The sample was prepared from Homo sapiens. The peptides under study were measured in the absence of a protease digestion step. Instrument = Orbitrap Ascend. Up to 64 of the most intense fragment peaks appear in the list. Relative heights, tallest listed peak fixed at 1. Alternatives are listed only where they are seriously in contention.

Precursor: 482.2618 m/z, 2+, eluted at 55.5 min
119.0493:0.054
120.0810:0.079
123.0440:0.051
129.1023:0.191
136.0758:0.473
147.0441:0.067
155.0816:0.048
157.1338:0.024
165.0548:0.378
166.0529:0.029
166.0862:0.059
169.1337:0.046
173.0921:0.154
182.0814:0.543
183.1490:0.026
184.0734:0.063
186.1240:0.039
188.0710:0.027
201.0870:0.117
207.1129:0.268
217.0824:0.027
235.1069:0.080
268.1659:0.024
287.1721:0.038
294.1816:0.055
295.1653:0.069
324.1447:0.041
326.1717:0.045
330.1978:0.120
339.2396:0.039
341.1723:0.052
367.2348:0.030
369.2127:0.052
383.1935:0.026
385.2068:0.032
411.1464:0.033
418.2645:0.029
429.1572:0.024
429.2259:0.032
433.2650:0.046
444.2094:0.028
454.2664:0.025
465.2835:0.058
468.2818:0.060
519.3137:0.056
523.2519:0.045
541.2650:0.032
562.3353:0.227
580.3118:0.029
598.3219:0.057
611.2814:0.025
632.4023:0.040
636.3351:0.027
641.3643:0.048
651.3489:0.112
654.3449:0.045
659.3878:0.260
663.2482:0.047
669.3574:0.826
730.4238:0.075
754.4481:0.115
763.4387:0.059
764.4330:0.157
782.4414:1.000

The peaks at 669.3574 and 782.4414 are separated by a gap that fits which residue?
The step is 113.0840; leucine or isoleucine (L/I) has residue mass 113.0841 and matches it.

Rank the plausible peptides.
KPLDGSALY
Chance of being right: 99%

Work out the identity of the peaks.
182.0814 y1 | 295.1653 y2 | 339.2396 b3 | 454.2664 b4 | 598.3219 b6 | 669.3574 b7 | 782.4414 b8 | 580.3118 b6-H2O | 651.3489 b7-H2O | 764.4330 b8-H2O | 641.3643 a7 | 754.4481 a8 | 326.1717 int(PLD) | 383.1935 int(PLDG) | 541.2650 int(PLDGSA) | 136.0758 imm(Y)
Likely co-fragmented peptide: AYAPPPHVI, charge 2, m/z 482.77; its peaks: 235.1069 b2 | 465.2835 y4 | 562.3353 y5 | 659.3878 y6 | 730.4238 y7